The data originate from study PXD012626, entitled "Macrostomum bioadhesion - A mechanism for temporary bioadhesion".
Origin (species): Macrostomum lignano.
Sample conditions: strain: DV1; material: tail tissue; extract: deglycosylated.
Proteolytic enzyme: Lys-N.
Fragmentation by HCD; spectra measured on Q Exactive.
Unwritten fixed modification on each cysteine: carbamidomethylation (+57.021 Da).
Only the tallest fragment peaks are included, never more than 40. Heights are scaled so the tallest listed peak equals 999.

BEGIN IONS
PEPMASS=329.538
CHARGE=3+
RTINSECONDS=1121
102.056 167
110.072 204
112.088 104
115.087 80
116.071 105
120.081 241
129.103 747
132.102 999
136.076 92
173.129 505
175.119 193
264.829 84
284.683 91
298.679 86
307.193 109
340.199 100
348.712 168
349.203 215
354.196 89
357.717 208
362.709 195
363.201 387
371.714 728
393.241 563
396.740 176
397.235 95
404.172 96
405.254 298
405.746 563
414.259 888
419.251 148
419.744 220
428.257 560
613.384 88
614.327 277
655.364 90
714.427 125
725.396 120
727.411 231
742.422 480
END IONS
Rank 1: KKREAELL, probability 0.99
Modified residues: none
Calculated mass: 985.5920 Da
Explained intensity: 48%
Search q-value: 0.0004
Observed mass: 985.592 Da
Order not shown by the fragments: R3-A5
Fragment assignments: 132.102: y_1; 129.103: b_2²⁺; 371.714: b_6²⁺; 428.257: b_7²⁺; 742.422: b_6; 363.201: b_6-NH3²⁺; 419.744: b_7-NH3²⁺; 362.709: b_6-H2O²⁺; 102.056: E immonium; 419.251: b_7-H2O²⁺; 714.427: a_6; 725.396: b_6-NH3; 307.193: b_5²⁺; 112.088: R-NH3 immonium; 613.384: b_5; 298.679: b_5-NH3²⁺